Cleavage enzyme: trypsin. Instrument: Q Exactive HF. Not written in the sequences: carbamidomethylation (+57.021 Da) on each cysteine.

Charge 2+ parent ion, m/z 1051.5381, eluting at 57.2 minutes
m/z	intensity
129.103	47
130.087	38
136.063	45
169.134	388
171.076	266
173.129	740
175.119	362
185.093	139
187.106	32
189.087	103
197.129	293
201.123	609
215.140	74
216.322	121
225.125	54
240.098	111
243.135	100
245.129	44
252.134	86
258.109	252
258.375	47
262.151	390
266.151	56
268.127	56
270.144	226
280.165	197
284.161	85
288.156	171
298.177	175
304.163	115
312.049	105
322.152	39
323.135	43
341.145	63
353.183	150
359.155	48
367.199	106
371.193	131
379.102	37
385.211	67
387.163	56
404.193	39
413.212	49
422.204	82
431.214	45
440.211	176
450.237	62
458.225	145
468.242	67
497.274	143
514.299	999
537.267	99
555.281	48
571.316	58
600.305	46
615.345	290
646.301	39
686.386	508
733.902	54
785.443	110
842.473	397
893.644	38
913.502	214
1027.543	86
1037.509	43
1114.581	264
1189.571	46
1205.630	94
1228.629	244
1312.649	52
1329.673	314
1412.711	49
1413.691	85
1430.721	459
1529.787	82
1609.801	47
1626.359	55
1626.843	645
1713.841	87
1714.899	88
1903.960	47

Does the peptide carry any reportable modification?
No modification to report.

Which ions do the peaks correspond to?
175.12  y1+ +R
304.16  y2+ +E
514.30  y4+ +PI
615.35  y5+ +T
686.39  y6+ +A
785.44  y7+ +V
842.47  y8+ +G
913.50  y9+ +A
1027.54  y10+ +N
1114.58  y11+ +S
1228.63  y12+ +N
1329.67  y13+ +T
1430.72  y14+ +T
1529.79  y15+ +V
1626.84  y16+ +P
201.12  b2+ +TV
288.16  b3+ +S
1189.57  b12+
497.27  y4-NH3+
1312.65  y13-NH3+
1412.71  y14-H2O+
1413.69  y14-NH3+
1609.80  y16-NH3+
270.14  b3-H2O+
371.19  b4-H2O+
458.23  b5-H2O+
555.28  b6-H2O+
173.13  a2+
169.13  int. PV-CO
171.08  int. ST-H2O
185.09  int. SP
187.11  int. VS
189.09  int. ST
197.13  int. PV
215.14  int. IE-CO
225.13  int. IE-H2O
243.14  int. IE
266.15  int. SPV-H2O
280.17  int. PVT-H2O
284.16  int. SPV
298.18  int. PVT
385.21  int. TSPV
387.16  int. NSNA

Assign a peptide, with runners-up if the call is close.
TVSTSPVTTNSNAGVATPIER (confidence 0.99)

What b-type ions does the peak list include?
b2, b3 and b12.

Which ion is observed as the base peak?
m/z 514.299, ion y4+, the last 4 residues (PIER), charge 1+.